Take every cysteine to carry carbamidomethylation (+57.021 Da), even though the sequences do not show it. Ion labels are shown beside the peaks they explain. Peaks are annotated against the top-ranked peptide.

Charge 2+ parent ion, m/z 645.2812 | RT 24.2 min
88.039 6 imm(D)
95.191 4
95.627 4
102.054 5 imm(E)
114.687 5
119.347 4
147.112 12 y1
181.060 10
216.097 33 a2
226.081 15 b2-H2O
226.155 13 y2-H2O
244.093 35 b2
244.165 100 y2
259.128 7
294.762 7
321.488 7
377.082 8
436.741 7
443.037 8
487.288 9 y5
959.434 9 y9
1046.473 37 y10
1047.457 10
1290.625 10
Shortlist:
1. NESNDQDSGVPK | high, 90%
Theoretical neutral mass: 1288.5531 Da
Share of listed intensity explained: 75%
Cleavages seen: 5 of 11
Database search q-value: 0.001

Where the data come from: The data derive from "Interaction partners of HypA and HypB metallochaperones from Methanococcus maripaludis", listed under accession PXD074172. This one is from Methanococcus maripaludis. Sample details: material: Strep-Tactin affinity-purified protein complexes. Proteins were cut into peptides with trypsin. The instrument in this experiment was Orbitrap Fusion Lumos.